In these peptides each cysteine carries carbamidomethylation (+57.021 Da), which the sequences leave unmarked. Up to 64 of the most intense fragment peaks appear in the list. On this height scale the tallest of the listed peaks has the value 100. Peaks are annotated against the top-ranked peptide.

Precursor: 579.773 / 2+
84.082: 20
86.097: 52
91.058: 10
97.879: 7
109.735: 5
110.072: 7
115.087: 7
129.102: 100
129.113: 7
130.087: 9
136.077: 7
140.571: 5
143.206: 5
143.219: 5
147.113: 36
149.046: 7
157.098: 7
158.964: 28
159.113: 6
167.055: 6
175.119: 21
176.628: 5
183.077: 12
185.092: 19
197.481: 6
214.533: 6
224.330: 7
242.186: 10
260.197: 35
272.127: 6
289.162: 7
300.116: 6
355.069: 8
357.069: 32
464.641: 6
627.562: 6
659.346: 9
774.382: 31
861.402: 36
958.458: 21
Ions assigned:
m/z 86.097: imm L/I
m/z 129.113: imm R
m/z 175.119: y1
m/z 183.077: b2-H2O
m/z 289.162: y2
m/z 659.346: y5
m/z 774.382: y6
m/z 861.402: y7
m/z 958.458: y8
Best candidate: [Acetyl]-SAPSDEQLNR
Probability: 99%
Mods: acetylation on the N-terminus | Bonds covered: 6 of 9 | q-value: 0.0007 | Source protein: Uncharacterized protein (BJF96_g5174, A0A2J8DN25) | Taxon: Verticillium dahliae

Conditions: The sample was taken from Verticillium dahliae JR2. Conditions of this sample: strain: JR2; material: mycelium; medium: potato dextrose medium; time: 5 days growth; extract: GFP-Trap pull-down eluate. The proteins had been digested by trypsin. Acquisition was done on Q Exactive HF. The peak lists were processed by MaxQuant, which moves fragments of known charge to their 1+ m/z.